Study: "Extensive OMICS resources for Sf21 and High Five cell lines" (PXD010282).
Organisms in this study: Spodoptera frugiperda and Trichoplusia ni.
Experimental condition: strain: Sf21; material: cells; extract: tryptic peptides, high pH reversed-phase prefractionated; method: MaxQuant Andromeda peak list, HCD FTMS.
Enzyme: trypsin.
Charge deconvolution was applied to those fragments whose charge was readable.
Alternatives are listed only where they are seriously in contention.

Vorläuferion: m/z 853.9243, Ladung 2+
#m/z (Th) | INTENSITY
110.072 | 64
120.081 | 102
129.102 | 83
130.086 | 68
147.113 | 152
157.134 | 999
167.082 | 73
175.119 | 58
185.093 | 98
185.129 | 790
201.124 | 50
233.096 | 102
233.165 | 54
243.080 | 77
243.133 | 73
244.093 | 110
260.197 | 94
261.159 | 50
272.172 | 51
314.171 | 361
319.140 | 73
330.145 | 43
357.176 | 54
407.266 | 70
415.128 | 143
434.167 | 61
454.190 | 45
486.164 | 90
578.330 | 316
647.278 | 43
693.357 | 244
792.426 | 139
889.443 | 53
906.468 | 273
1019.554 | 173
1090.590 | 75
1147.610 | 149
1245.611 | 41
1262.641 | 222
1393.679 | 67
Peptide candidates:
* AIEMN[Deamidated]GALNVDGNFIK - 99%
Formula: C74H119N19O25S; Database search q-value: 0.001; Order not fixed by the main ion series: A1-I2, G12-N13
Marked peaks: 120.081 Imm-F | 129.102 y1-H2O | 130.086 y1-NH3 | 147.113 y1 | 157.134 a2 | 185.129 b2 | 233.165 internal FI-CO | 243.133 internal IE | 244.093 internal N[Deamidated]GA | 260.197 y2 | 261.159 internal FI | 314.171 b3 | 319.140 internal GNF | 357.176 internal N[Deamidated]GAL | 407.266 y3 | 434.167 internal DGNF | 578.330 y5 | 693.357 y6 | 792.426 y7 | 889.443 y8-NH3 | 906.468 y8 | 1019.554 y9 | 1090.590 y10 | 1147.610 y11 | 1245.611 y12-NH3 | 1262.641 y12 | 1393.679 y13